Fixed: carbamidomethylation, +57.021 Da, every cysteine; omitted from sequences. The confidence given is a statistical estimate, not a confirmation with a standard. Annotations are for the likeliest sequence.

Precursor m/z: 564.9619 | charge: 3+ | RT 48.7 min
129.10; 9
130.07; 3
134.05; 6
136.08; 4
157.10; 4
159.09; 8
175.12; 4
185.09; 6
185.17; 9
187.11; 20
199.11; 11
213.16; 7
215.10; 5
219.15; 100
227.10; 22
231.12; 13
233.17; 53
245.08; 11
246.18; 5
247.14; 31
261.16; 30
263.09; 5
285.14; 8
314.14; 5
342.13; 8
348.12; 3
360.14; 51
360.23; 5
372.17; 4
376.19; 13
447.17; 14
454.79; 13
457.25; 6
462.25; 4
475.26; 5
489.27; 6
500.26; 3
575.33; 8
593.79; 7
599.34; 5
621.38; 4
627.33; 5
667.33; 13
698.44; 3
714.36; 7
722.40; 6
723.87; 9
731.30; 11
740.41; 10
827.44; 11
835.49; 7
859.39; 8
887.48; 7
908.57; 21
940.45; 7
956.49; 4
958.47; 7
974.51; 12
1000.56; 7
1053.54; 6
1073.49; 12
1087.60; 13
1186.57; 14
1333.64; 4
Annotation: 134.05 -> y1, 263.09 -> y2, 360.14 -> y3, 447.17 -> y4, 731.30 -> y6, 859.39 -> y7, 958.47 -> y8, 1073.49 -> y9, 1186.57 -> y10, 593.79 -> y10++, 1333.64 -> y11, 667.33 -> y11++, 723.87 -> y12++, 247.14 -> b2, 360.23 -> b3, 245.08 -> y2-H2O, 342.13 -> y3-H2O, 940.45 -> y8-H2O, 219.15 -> a2, 157.10 -> internal SP-CO, 185.09 -> internal SP, 185.17 -> internal VI-CO, 187.11 -> internal DV-CO, 199.11 -> internal PE-CO, 213.16 -> internal VI, 215.10 -> internal DV, 227.10 -> internal PE, 233.17 -> internal IF-CO, 261.16 -> internal IF, 285.14 -> internal HF, 314.14 -> internal SPE, 372.17 -> internal HFS, 376.19 -> internal FLD, 475.26 -> internal FLDV, 489.27 -> internal IFLD, 500.26 -> internal KHFS
Ranked matches:
  FVIFLDVKHFSPED	99%
Modifications: none
Precursor error: +4.7 ppm
Bonds covered: 11 of 13
Taxon: Homo sapiens
Cleavage: one end was not made by the enzyme
Order not shown by the fragments: F1-V2, H9-F10

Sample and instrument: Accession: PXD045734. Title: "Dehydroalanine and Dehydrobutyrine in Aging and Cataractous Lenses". The specimen is from Homo sapiens. Peptides were generated by digestion with trypsin. The instrument in this experiment was Q Exactive; ions were fragmented by HCD.